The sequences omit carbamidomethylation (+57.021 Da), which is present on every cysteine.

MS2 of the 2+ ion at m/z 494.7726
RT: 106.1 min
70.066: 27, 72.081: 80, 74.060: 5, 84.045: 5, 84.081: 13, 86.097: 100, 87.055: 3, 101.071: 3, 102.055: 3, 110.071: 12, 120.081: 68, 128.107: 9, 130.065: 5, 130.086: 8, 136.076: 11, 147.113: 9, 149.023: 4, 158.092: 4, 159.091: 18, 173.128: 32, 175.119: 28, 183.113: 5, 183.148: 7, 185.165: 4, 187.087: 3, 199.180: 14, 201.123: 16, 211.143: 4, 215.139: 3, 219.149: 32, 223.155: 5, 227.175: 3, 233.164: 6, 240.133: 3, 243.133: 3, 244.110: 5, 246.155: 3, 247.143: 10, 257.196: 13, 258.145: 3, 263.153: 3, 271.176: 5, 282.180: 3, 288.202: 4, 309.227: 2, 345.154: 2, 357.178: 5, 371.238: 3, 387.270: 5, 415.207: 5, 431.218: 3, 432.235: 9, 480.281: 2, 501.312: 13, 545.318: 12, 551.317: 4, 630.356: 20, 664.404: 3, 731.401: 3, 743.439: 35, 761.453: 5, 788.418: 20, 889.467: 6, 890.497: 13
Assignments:
  72.081 immonium V
  74.060 immonium T
  86.097 immonium L/I
  158.092 y1-NH3
  159.091 immonium W
  173.128 a2
  175.119 y1
  183.113 b2-H2O
  201.123 b2
  240.133 b3-H2O
  246.155 y2
  258.145 b3
  345.154 internal TGW
  415.207 y3-NH3
  432.235 y3
  545.318 y4
  731.401 y5
  788.418 y6
  889.467 y7
Top candidate: VTGWLWAR, 99%
PTMs: none | Chemical formula: C48H69N13O10 | Monoisotopic mass: 987.5290 Da | Precursor error: +1.6 ppm | Explained intensity: 46% | Precursor neutral mass: 987.531 Da | Order not fixed by the main ion series: none
Probably co-isolated: VFLENVIR/2 at m/z 495.29, with b2 247.143, y2 288.202, y3 387.270, y4 501.312, y5 630.356, y6 743.439

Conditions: Species sampled: Schistosoma mansoni. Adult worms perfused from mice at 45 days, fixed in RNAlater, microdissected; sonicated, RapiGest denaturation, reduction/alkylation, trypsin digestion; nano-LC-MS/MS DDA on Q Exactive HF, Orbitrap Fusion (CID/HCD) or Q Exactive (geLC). Conditions of this sample: material: male posterior third (back end); time: adult, 45 days after mouse infection; sex: male. Proteins were proteolysed with trypsin.